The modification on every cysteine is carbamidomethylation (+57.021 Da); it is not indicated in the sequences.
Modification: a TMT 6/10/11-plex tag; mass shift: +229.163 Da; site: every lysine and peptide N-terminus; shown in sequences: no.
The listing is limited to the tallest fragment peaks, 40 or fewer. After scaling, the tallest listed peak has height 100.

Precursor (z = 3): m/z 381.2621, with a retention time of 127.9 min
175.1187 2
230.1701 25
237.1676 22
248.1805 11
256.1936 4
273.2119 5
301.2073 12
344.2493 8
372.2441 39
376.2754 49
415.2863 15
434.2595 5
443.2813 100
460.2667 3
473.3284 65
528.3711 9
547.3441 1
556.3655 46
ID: AAALLPK [99%]
Modifications: only the fixed ones | Theoretical neutral mass: 1140.7636 Da | Precursor error: +0.7 ppm | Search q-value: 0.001 | Protein match: Bifunctional heparan sulfate N-deacetylase/N-sulfotransferase 1 (NDST1, P52848) | Residues: 690-696 | Neutral mass: 1140.764 Da
What each peak is:
175.1187 2 n/a
230.1701 25 cleaved tag
237.1676 22 y(2)++
248.1805 11 n/a
256.1936 4 n/a
273.2119 5 a(1)+
301.2073 12 b(1)+
344.2493 8 a(2)+
372.2441 39 b(2)+
376.2754 49 y(1)+
415.2863 15 a(3)+
434.2595 5 n/a
443.2813 100 b(3)+
460.2667 3 n/a
473.3284 65 y(2)+
528.3711 9 a(4)+
547.3441 1 n/a
556.3655 46 b(4)+

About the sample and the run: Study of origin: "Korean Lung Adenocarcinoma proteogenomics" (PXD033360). Species: Homo sapiens. Sample details: material: lung tissue; clinical group: never-smoker lung adenocarcinoma without EGFR or ALK alteration; extract: tryptic peptides, high-pH reversed-phase fraction, global proteome; fraction: 2. Cleavage enzyme: trypsin. Fragment spectra were generated by HCD and measured on Q Exactive.